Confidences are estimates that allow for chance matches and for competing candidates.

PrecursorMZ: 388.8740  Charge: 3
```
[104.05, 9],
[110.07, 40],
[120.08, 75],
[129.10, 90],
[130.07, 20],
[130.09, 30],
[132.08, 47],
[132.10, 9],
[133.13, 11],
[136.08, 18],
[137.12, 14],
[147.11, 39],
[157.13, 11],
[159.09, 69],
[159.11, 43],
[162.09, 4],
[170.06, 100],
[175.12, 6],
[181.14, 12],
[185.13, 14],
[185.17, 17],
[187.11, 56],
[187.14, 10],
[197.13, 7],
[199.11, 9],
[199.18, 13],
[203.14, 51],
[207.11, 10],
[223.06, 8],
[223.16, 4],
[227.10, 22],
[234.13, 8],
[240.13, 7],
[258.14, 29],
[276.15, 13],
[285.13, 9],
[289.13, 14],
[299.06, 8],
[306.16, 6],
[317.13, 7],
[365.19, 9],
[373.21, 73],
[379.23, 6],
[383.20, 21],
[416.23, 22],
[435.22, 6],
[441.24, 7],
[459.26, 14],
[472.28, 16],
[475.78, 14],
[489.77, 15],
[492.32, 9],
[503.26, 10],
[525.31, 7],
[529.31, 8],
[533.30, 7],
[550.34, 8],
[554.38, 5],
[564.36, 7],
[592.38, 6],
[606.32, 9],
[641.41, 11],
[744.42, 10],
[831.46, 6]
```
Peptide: WFSGSKVPEK
Probability: 99%
Modifications: none | Chemical formula: C55H81N13O15 | Species: Homo sapiens | Measured neutral mass: 1163.600 Da | Residues the ladder does not order: G4-K6
Assignments:
y1: 147.11
y2: 276.15
y3: 373.21
y3++: 187.11
y4: 472.28
y7: 744.42
y8: 831.46
y8++: 416.23
y9++: 489.77
y1-H2O: 129.10
y1-NH3: 130.09
y2-H2O: 258.14
a2: 306.16
precursor-NH3+++: 383.20
imm F: 120.08
imm W: 159.09

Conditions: Taxon: Homo sapiens. Digestion of the proteins employed trypsin. Fragmentation: HCD.